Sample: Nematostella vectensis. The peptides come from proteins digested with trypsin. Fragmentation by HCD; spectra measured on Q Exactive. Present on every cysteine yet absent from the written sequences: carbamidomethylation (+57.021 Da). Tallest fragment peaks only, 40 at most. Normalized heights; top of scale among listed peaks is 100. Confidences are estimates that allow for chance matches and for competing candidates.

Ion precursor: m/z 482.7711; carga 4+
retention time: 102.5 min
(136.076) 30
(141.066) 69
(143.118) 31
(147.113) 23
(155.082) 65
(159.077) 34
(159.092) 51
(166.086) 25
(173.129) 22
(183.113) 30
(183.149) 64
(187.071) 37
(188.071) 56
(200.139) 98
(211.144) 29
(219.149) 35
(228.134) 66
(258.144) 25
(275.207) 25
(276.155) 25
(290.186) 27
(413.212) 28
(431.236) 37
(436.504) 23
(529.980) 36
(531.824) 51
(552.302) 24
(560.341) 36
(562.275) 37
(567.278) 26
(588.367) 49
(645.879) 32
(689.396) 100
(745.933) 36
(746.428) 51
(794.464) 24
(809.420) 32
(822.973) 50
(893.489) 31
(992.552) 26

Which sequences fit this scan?
ADPGPISDLLRPLGLHEK, 99%

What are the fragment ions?
147.113	y1
276.155	y2
413.212	y3
531.824	y9++
588.367	y10++
645.879	y11++
689.396	y12++
745.933	y13++
794.464	y14++
529.980	y14+++
822.973	y15++
187.071	b2
258.144	y2-H2O
159.077	a2
567.278	internal PGPISD

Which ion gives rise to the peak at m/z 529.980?
m/z 529.980: y14+++, the last 14 residues (PISDLLRPLGLHEK), charge 3+.

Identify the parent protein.
Methyl-CpG-binding domain protein 4 (NEMVEDRAFT_v1g90403, A7RR45), residues 58 to 75.

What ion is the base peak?
The peak at m/z 689.396 is assigned to y12++, which represents the last 12 residues (SDLLRPLGLHEK), charge 2+.

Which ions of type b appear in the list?
b2.